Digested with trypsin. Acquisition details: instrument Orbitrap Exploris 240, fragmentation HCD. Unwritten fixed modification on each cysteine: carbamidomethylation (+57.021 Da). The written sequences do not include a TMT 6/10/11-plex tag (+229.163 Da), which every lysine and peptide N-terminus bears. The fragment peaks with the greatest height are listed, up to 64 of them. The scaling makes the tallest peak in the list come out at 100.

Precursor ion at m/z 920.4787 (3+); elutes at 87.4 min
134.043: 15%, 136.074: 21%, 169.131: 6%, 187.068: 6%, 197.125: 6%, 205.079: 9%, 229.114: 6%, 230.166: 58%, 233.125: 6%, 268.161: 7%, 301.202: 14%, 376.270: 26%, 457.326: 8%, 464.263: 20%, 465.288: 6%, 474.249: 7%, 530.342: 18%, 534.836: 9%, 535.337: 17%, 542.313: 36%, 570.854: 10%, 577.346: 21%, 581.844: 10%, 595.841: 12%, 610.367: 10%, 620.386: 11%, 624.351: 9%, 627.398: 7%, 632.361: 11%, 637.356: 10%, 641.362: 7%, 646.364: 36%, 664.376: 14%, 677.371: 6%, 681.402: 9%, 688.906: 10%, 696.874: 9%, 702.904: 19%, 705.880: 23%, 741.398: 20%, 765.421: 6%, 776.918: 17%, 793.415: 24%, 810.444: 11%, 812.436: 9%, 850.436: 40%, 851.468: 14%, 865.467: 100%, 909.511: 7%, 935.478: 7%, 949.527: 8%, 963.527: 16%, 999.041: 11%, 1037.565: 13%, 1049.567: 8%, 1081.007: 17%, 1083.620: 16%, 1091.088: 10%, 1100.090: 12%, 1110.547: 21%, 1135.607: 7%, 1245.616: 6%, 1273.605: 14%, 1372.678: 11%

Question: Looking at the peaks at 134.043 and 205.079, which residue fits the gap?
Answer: Delta = 71.036; match: alanine (A) (residue mass 71.037).

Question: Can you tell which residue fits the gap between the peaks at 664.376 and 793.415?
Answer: Peak-to-peak difference 129.039; matches glutamate (E), residue mass 129.043.

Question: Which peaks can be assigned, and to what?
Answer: 134.043 -> y1 | 136.074 -> immonium Y | 169.131 -> int PV-CO | 187.068 -> y2-H2O | 197.125 -> int PV | 205.079 -> y2 | 229.114 -> int VE | 230.166 -> intact tag | 268.161 -> int PVA | 301.202 -> b1 | 457.326 -> int VK | 464.263 -> b2 | 577.346 -> b3 | 620.386 -> int YVK | 646.364 -> b4-H2O | 664.376 -> b4 | 765.421 -> a5 | 793.415 -> b5 | 850.436 -> b6 | 865.467 -> b11²⁺ | 963.527 -> b13²⁺ | 999.041 -> b14²⁺ | 1049.567 -> b15²⁺ | 1091.088 -> b16-H2O²⁺ | 1100.090 -> b16²⁺ | 1110.547 -> b8 | 1135.607 -> b17²⁺ | 1245.616 -> a9 | 1273.605 -> b9 | 1372.678 -> b10

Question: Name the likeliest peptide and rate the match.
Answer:
1. AYLSEGPYYVKPVATTAVEGAD, near certain

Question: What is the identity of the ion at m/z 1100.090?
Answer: The peak at m/z 1100.090 belongs to b16²⁺, i.e. the first 16 residues (AYLSEGPYYVKPVATT), charge 2+.